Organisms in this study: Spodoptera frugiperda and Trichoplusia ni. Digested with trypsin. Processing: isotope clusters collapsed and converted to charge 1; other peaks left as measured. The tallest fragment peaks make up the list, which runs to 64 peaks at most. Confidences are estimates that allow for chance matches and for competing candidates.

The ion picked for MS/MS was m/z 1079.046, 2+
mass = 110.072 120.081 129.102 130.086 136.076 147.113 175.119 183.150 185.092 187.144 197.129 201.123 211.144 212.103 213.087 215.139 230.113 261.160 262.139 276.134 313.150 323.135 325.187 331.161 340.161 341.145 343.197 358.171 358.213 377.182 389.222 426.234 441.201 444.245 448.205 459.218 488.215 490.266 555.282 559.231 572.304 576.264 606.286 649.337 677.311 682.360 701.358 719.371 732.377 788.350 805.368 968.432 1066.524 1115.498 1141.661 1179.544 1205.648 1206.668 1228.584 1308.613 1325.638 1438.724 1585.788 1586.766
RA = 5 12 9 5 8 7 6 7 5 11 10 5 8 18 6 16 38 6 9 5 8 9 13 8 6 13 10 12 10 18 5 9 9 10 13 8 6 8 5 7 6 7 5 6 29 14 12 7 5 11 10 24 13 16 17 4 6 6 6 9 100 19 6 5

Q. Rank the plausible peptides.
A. ITQTQFLPLFYQTQGEDK (very high, 99%)

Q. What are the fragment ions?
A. 120.081 is imm F, 129.102 is y1-H2O, 130.086 is y1-NH3, 136.076 is imm Y, 147.113 is y1, 183.150 is LP-CO internal, 187.144 is a2, 197.129 is b2-H2O, 211.144 is LP internal, 212.103 is TQ-H2O internal, 215.139 is b2, 230.113 is TQ internal, 261.160 is FL internal, 262.139 is y2, 276.134 is QF internal, 313.150 is TQT-H2O internal, 325.187 is b3-H2O, 331.161 is TQT internal, 340.161 is QTQ-H2O internal, 343.197 is b3, 358.171 is QTQ internal, 358.213 is FLP internal, 377.182 is TQF internal, 426.234 is b4-H2O, 444.245 is b4, 448.205 is y4, 459.218 is TQTQ internal, 490.266 is TQFL internal, 555.282 is b5-NH3, 559.231 is y5-NH3, 572.304 is b5, 576.264 is y5, 606.286 is y10-NH3 2+, 649.337 is PLFYQ internal, 677.311 is y6, 701.358 is b6-H2O, 719.371 is b6, 805.368 is y7, 968.432 is y8, 1115.498 is y9, 1228.584 is y10, 1308.613 is y11-NH3, 1325.638 is y11, 1438.724 is y12, 1585.788 is y13

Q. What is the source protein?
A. phosphoinositide 5-phosphatase (SFRICE_007620, A0A2H1VAR9, Spodoptera frugiperda), residues 997 to 1014 (not unique: other genes encoding it, 1).